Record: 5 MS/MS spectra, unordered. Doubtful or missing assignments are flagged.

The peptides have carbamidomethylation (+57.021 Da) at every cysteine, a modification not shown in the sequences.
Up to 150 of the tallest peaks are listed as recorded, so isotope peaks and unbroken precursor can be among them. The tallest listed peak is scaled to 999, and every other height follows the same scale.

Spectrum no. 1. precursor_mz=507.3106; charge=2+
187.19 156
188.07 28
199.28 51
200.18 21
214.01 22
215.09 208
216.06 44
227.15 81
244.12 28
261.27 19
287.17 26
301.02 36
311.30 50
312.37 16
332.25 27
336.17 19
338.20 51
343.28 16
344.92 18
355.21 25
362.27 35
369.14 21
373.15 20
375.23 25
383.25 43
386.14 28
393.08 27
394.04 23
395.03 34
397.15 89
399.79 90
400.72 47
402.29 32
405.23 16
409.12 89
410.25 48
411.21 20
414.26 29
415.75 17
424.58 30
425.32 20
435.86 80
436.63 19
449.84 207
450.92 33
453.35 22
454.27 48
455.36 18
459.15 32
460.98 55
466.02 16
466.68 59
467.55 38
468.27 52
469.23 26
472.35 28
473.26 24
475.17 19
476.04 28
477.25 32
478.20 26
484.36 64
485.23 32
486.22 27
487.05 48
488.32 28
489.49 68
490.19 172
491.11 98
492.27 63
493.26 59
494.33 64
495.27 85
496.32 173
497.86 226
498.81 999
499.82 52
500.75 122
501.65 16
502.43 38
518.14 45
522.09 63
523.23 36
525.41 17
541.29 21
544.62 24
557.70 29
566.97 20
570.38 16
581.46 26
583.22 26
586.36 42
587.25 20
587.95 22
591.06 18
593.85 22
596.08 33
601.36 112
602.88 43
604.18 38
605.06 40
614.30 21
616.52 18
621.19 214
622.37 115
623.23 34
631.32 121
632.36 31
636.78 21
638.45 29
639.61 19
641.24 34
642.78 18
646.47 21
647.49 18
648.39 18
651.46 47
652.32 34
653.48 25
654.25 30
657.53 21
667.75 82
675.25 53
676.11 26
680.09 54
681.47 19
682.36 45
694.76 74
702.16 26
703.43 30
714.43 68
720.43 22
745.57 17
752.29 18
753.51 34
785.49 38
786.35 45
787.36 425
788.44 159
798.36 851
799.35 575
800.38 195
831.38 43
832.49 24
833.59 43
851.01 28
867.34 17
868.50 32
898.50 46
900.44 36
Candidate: LLFGSIHVK - 40%; or something unlisted - 60%
Peak assignments: 227.15 b2, 383.25 y3, 496.32 y4, 631.32 b6, 632.36 b6 M+1, 787.36 y7, 788.44 y7 M+1

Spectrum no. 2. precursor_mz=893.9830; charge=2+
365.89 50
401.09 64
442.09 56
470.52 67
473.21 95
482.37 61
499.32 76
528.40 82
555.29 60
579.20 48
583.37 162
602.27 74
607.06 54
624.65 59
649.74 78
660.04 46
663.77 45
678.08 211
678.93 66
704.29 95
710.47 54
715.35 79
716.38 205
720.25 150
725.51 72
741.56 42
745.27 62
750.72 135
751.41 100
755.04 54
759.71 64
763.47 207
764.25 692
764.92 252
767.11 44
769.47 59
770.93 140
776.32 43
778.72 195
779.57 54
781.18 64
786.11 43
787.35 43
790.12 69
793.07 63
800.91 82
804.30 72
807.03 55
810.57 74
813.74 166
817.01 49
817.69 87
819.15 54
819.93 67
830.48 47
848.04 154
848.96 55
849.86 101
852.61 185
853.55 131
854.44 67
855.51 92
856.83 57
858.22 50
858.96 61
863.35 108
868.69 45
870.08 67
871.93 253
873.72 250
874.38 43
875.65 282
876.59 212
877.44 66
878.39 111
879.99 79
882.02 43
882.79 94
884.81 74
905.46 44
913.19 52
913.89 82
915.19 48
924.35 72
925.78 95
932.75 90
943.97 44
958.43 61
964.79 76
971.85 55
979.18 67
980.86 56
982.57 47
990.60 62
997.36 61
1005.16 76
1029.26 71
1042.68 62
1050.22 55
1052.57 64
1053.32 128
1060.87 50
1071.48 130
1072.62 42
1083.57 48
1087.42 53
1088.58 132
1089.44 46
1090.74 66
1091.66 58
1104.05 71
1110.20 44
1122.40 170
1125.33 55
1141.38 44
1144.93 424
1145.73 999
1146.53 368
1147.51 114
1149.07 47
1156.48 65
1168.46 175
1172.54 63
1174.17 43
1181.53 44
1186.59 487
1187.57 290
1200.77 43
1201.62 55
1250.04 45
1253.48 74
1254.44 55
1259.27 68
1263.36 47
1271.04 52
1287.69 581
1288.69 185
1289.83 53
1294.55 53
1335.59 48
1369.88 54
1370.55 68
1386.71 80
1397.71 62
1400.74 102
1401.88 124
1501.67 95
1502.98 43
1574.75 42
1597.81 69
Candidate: DGITITPIFITVDPER - 95%
Modified residues: none
Formula: C81H131N19O26
Mass error: +0.1 ppm
Residues the ladder does not order: D1-I3, P7-I10, V12-D13, P14-R16
Peak assignments: 401.09 y3, 482.37 b5-H2O, 583.37 b6-H2O, 716.38 y6, 751.41 y13++, 1071.48 b10 or y9-H2O, 1172.54 b11, 1186.59 y10, 1187.57 y10 M+1, 1287.69 y11, 1288.69 y11 M+1, 1386.71 b13, 1400.74 y12, 1501.67 y13

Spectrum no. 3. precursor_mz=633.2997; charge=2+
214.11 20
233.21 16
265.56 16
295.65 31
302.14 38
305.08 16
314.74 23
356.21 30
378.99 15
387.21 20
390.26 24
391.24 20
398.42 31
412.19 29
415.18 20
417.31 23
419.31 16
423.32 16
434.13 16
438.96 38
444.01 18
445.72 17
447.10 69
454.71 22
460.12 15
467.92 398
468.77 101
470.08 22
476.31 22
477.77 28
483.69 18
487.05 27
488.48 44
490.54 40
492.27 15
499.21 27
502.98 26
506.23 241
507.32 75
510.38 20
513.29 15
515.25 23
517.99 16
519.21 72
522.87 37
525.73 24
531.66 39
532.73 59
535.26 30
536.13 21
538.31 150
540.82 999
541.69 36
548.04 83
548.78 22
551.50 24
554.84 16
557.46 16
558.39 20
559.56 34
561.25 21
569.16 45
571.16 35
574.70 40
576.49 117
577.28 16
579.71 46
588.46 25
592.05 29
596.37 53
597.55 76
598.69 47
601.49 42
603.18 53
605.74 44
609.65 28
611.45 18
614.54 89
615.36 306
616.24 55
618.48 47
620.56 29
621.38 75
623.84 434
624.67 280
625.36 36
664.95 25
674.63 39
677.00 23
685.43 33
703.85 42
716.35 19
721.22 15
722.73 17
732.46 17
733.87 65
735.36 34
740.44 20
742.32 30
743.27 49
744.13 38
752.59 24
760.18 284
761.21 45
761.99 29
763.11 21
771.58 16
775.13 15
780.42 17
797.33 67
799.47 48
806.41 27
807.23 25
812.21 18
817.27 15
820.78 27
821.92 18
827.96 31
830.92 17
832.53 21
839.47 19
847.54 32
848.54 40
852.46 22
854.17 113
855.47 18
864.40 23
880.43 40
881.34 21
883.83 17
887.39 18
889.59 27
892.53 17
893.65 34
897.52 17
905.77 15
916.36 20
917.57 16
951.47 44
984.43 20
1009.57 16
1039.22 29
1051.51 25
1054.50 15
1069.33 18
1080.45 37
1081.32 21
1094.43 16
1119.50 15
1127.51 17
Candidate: GGAPEGYQPSFR - 45%; or something unlisted - 55%
Peak assignments: 412.19 b5, 506.23 y4, 507.32 y4 M+1, 540.82 y9++, 576.49 y10++, 623.84 precursor-H2O++, 743.27 b8-NH3, 760.18 b8, 761.21 b8 M+1, 797.33 y6, 854.17 y7, 1080.45 y9, 1081.32 y9 M+1

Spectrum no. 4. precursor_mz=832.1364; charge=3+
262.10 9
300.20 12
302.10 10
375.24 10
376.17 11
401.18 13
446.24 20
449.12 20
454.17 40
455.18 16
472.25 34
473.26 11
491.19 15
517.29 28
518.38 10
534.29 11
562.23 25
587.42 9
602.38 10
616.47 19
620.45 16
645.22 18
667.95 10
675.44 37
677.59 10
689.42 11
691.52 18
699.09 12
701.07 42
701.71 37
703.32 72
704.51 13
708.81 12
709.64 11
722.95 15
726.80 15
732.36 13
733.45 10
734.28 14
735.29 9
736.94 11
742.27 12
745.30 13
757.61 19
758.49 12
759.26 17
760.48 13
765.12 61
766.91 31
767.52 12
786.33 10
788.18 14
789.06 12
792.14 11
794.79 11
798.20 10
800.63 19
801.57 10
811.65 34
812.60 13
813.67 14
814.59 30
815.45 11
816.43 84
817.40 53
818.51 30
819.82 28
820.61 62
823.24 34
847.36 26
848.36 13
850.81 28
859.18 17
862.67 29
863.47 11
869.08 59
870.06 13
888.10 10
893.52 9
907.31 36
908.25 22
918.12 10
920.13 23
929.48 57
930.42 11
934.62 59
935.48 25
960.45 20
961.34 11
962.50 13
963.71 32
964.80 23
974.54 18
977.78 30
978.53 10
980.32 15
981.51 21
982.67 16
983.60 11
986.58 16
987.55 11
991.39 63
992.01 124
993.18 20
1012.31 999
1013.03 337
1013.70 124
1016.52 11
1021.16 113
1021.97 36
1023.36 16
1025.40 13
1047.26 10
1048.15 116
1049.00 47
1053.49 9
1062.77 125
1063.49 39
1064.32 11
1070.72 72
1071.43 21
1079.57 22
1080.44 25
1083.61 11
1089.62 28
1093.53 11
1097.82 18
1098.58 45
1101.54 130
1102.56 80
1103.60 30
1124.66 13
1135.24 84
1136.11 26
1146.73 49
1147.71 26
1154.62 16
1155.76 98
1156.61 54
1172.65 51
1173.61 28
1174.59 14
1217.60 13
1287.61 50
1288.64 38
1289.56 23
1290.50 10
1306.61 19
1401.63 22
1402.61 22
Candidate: LADATPIIVPTALSDNFLLRPEK - 90%
Modified residues: none
Formula: C114H188N28O34
Mass error: +1.2 ppm
Residues the ladder does not order: L1-A2, D3-A4, P6-I7, I8-K23
Peak assignments: 472.25 b5, 473.26 b5 M+1, 907.31 y16++, 1012.31 y18++, 1062.77 y19++, 1101.54 b21-H2O++ or b21-NH3++, 1155.76 y21++

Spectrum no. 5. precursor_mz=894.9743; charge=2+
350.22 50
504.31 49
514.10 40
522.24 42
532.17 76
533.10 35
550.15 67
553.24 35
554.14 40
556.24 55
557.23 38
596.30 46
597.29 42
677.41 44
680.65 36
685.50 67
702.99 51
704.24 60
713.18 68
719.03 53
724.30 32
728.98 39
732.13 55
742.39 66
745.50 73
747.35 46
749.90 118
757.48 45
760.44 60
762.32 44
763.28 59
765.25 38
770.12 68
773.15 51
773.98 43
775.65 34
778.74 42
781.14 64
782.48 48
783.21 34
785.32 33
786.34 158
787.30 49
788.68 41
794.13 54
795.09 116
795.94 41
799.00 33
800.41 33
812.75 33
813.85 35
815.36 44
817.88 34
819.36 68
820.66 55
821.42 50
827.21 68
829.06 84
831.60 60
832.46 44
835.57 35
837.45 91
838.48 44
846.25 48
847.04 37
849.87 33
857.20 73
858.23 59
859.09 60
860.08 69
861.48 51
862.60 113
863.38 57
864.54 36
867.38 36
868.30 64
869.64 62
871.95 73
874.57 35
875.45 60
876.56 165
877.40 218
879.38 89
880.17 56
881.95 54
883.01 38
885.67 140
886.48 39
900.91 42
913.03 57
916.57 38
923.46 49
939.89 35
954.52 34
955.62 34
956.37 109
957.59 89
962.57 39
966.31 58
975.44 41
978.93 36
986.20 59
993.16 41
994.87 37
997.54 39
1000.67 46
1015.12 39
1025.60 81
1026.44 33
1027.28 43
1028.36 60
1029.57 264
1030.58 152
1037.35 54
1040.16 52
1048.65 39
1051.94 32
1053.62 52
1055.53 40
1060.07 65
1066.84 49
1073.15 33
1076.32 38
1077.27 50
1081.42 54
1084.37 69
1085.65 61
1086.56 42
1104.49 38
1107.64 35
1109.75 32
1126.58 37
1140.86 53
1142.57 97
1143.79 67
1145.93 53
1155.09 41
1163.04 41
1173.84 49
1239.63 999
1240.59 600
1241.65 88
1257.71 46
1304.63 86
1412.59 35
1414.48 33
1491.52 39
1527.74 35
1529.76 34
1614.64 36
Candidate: YGESLPLPIDDSITIR - 80%; or something unlisted - 20%
Peak assignments: 350.22 b3, 522.24 a5, 532.17 b5-H2O, 533.10 b5-H2O M+1, 550.15 b5, 704.24 y6, 742.39 b7-H2O, 760.44 b7, 819.36 y7, 885.67 precursor-H2O++, 1029.57 y9, 1030.58 y9 M+1, 1085.65 b10, 1086.56 b10 M+1, 1142.57 y10, 1239.63 y11, 1240.59 y11 M+1

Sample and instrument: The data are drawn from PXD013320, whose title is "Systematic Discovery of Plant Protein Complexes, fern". The biological source of the sample is Ceratopteris richardii. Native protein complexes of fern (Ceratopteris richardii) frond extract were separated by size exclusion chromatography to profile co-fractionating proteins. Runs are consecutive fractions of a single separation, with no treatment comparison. Proteolysis was carried out with trypsin. The instrument used was Orbitrap Fusion. Fragments were measured at unit resolution, so match them within 0.5 m/z.